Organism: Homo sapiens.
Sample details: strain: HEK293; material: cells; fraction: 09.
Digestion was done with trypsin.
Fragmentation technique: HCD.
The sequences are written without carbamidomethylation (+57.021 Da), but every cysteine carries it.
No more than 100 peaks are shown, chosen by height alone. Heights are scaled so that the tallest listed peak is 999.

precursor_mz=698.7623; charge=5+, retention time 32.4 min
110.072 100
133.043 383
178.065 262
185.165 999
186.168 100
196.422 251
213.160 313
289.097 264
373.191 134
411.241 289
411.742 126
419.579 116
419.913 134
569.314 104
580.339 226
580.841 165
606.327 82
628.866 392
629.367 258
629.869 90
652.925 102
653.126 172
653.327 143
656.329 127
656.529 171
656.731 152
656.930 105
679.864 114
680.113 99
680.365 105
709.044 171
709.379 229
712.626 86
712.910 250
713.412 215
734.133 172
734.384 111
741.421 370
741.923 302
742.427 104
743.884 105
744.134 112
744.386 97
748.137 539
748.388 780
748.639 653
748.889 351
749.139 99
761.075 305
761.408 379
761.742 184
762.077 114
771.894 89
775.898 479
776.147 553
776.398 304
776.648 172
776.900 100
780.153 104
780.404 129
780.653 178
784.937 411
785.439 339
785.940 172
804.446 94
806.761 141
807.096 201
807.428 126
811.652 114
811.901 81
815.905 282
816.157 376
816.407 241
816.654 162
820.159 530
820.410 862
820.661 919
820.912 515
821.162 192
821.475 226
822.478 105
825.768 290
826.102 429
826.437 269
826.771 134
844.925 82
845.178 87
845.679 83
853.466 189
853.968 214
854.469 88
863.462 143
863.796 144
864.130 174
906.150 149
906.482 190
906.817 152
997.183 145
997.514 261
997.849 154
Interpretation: LVCQGSEGALGHGVGPHQHSGPAPPAAVPPPRAGAR
Estimated confidence: high, 99%
Also possible: none found
PTMs: only the fixed ones | Chemical formula: C150H237N51O44S | Calculated mass: 3488.7596 Da | Precursor error: +4.4 ppm | Share of listed intensity explained: 52% | Cleavages seen: 16 of 35 | Protein match: Egl nine homolog 1 (EGLN1, Q9GZT9) | Taxon: Homo sapiens | Neutral mass: 3488.775 Da | Stretches of unproven order: L1-V2, G5-E7, G8-A9, G13-V14, G15-Q18, P22-A23, P25-V28, P29-R36
Assignments: 185.165 [a2] | 826.102 [y26^3 M+1] | 784.937 [y17^2] | 628.866 [y13^2] | 133.043 [C(cam) immonium] | 761.408 [y24^3 M+1] | 741.421 [y16^2] | 785.439 [y17^2 M+1] | 213.160 [b2] | 761.075 [y24^3] | 741.923 [y16^2 M+1] | 825.768 [y26^3] | 411.241 [y8^2] | 826.437 [y26^3 M+2] | 997.514 [y32^3 M+1] | 629.367 [y13^2 M+1] | 712.910 [y15^2] | 709.379 [y22^3 M+1] | 580.339 [y12^2] | 821.475 [y8] | 713.412 [y15^2 M+1] | 853.968 [y18^2 M+1] | 807.096 [y25^3 M+1] | 906.482 [y29^3 M+1] | 853.466 [y18^2] | 761.742 [y24^3 M+2] | 864.130 [y27^3 M+2] | 785.940 [y17^2 M+2] | 656.529 [y34^5 M+1] | 709.044 [y22^3] | 580.841 [y12^2 M+1] | 997.849 [y32^3 M+2] | 656.731 [y34^5 M+2] | 906.817 [y29^3 M+2] | 906.150 [y29^3] | 997.183 [y32^3] | 863.796 [y27^3 M+1] | 863.462 [y27^3] | 806.761 [y25^3] | 419.913 [y13^3 M+1] | 373.191 [b3] | 826.771 [y26^3 M+3] | 656.329 [y34^5] | 807.428 [y25^3 M+2] | 411.742 [y8^2 M+1] | 419.579 [y13^3] | 762.077 [y24^3 M+3] | 656.930 [y34^5 M+3] | 822.478 [y8 M+1] | 742.427 [y16^2 M+2] | 569.314 [y18^3] | 110.072 [H immonium] | 186.168 [a2 M+1] | 804.446 [y8-NH3] | 629.869 [y13^2 M+2] | 854.469 [y18^2 M+2]